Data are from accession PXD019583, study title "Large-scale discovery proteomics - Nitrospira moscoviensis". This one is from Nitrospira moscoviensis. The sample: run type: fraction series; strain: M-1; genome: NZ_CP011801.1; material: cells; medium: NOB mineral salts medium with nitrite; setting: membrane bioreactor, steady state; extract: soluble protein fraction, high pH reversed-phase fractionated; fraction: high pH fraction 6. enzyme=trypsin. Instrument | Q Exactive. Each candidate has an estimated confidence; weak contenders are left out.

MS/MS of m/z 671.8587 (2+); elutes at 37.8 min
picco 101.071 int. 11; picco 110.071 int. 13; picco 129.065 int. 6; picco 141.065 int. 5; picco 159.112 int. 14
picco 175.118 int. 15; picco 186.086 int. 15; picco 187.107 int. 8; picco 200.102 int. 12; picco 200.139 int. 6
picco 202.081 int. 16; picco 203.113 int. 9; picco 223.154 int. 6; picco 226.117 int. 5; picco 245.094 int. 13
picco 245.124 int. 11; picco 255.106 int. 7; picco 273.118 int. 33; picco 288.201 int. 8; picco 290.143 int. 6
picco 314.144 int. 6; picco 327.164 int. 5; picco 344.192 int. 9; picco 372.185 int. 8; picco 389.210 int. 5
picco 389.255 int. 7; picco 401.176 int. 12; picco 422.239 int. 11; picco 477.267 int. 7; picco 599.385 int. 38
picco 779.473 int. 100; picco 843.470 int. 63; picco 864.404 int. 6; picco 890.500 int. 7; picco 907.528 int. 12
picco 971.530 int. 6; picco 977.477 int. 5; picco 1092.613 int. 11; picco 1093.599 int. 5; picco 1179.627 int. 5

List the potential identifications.
VSGGAQPM(+15.99)PLTLR
Chance of being right: 99%
Could also be: none found

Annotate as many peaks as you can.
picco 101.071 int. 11 [immonium Q]; picco 110.071 int. 13 [?]; picco 129.065 int. 6 [?]; picco 141.065 int. 5 [?]; picco 159.112 int. 14 [a2]
picco 175.118 int. 15 [y1]; picco 186.086 int. 15 [GGA internal]; picco 187.107 int. 8 [b2]; picco 200.102 int. 12 [?]; picco 200.139 int. 6 [?]
picco 202.081 int. 16 [SGG internal]; picco 203.113 int. 9 [?]; picco 223.154 int. 6 [?]; picco 226.117 int. 5 [b3-18]; picco 245.094 int. 13 [?]
picco 245.124 int. 11 [?]; picco 255.106 int. 7 [?]; picco 273.118 int. 33 [SGGA internal]; picco 288.201 int. 8 [y2]; picco 290.143 int. 6 [?]
picco 314.144 int. 6 [GGAQ internal]; picco 327.164 int. 5 [?]; picco 344.192 int. 9 [a5]; picco 372.185 int. 8 [b5]; picco 389.210 int. 5 [?]
picco 389.255 int. 7 [?]; picco 401.176 int. 12 [?]; picco 422.239 int. 11 [y7^2]; picco 477.267 int. 7 [y8-18^2]; picco 599.385 int. 38 [y5]
picco 779.473 int. 100 [y7-64]; picco 843.470 int. 63 [y7]; picco 864.404 int. 6 [?]; picco 890.500 int. 7 [?]; picco 907.528 int. 12 [y8-64]
picco 971.530 int. 6 [y8]; picco 977.477 int. 5 [?]; picco 1092.613 int. 11 [y11-64]; picco 1093.599 int. 5 [?]; picco 1179.627 int. 5 [?]

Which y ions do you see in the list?
y1, y2, y5, y7 and y8.